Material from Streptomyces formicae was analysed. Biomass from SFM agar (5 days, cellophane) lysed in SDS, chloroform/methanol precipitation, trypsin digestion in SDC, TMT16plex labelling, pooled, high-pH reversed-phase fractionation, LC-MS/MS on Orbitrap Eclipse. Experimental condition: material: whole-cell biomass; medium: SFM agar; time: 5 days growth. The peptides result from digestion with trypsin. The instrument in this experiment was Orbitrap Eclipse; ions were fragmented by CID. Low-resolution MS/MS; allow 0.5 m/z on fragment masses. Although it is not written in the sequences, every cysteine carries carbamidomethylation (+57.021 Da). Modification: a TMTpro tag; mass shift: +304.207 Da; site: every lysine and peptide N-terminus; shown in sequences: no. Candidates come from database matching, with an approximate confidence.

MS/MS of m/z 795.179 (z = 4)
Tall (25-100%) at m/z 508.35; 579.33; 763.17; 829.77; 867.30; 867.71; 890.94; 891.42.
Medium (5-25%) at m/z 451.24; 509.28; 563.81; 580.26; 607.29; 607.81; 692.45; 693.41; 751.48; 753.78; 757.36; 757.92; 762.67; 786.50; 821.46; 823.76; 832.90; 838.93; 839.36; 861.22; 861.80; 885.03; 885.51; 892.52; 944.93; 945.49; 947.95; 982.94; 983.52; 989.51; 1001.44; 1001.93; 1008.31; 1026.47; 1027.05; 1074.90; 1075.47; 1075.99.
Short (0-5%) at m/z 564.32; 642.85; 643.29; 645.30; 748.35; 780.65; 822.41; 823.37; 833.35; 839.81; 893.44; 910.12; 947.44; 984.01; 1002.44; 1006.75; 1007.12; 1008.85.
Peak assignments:
- 451.24: y1
- 508.35: y2
- 579.33: y3
- 692.45: y4
- 821.46: y5
- 892.52: y6
- 751.48: y11²⁺
- 832.90: y12²⁺
- 947.44: y14²⁺
- 983.52: y15²⁺
- 1026.47: y16²⁺
- 989.51: b6
- 563.81: b7²⁺
- 607.29: b8²⁺
- 642.85: b9²⁺
- 757.36: b11²⁺
- 839.36: b12²⁺
- 944.93: b14²⁺
- 1001.44: b15²⁺
- 1075.47: b16²⁺
- 786.50: b18³⁺
- 867.30: b20³⁺
- 890.94: b21³⁺
- 829.77: b19³⁺ or b12-H2O²⁺
- 509.28: y2 13C
- 580.26: y3 13C
- 822.41: y5 13C
- 893.44: y6 13C
Proposed peptide: LTIWGNHSATQYPDIFHAEIAGK, 99%
Mods: only the fixed ones
Calculated mass: 3176.6904 Da
Protein's organism: Streptomyces formicae
Neutral mass: 3176.687 Da
Stretches of unproven order: L1-N6, T10-Q11, P13-D14